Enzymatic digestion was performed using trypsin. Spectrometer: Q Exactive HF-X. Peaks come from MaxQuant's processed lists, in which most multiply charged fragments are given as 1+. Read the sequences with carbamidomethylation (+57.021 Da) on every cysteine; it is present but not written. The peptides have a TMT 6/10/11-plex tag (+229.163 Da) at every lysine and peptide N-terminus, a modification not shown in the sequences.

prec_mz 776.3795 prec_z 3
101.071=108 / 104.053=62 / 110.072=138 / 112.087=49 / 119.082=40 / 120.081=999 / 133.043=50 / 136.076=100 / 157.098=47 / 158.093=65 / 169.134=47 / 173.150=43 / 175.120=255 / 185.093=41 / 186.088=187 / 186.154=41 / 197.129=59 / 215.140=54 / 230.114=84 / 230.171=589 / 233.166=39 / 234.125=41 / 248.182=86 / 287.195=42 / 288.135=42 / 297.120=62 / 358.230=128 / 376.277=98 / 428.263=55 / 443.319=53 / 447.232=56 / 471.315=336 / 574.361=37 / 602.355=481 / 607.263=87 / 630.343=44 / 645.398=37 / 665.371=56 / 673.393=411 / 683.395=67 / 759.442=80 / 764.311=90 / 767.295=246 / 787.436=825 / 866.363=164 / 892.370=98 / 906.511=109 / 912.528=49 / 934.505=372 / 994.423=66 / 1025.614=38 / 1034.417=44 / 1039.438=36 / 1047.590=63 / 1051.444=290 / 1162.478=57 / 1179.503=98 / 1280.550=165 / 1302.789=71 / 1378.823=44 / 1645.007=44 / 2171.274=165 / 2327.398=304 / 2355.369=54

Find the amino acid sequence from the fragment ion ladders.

Since the precursor at m/z 776.3795 has charge 3+, its neutral mass is 2326.117 Da.

From a start of water plus a proton (19.018), the y ions read from the C-terminal end:
y1 175.120: +156.102 = R
y ion 447.232: +272.112 = a gap that this step does not resolve
y ion 607.263: +160.031 = C(+57.02)
y ion 767.295: +160.032 = C(+57.02)
y ion 866.363: +99.068 = V
y ion 994.423: +128.060 = Q
y ion 1051.444: +57.021 = G
y ion 1179.503: +128.059 = Q
y ion 1280.550: +101.047 = T
From the final y ion to the whole peptide (MH+): 1046.57 = a gap that this step does not resolve

Start at 1.007 (a proton) and follow the b series from the N-terminus:
b1 287.195: +286.188 = G with the terminal +229.16
b2 358.230: +71.035 = A
b3 471.315: +113.085 = L/I
b4 602.355: +131.040 = M
b5 673.393: +71.038 = A
b6 787.436: +114.043 = N
b7 934.505: +147.069 = F
b8 1047.590: +113.085 = L/I

These singly charged ions give only part of the sequence: GALMANFLTQGQVCC{272.112}R. L = Leu or Ile.

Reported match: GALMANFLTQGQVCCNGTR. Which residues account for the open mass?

272.112 Da is NGT, whose residues add up to 272.112.
The whole peptide comes to 2326.118 Da, against 2326.117 measured.

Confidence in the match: 0.99
Peak assignments: 175.120 [y1] | 447.232 [y4] | 607.263 [y5] | 767.295 [y6] | 866.363 [y7] | 994.423 [y8] | 1051.444 [y9] | 1179.503 [y10] | 1280.550 [y11] | 287.195 [b1] | 358.230 [b2] | 471.315 [b3] | 602.355 [b4] | 673.393 [b5] | 787.436 [b6] | 934.505 [b7] | 1047.590 [b8] | 158.093 [y1-NH3] | 1034.417 [y9-NH3] | 1162.478 [y10-NH3] | 443.319 [a3] | 574.361 [a4] | 645.398 [a5] | 759.442 [a6] | 906.511 [a7] | 186.088 [internal AN] | 197.129 [internal LT-H2O] | 215.140 [internal LT] | 230.114 [internal TQ] | 101.071 [imm Q] | 104.053 [imm M] | 112.087 [imm R-NH3] | 120.081 [imm F] | 133.043 [imm C(cam)] | 230.171 [whole tag]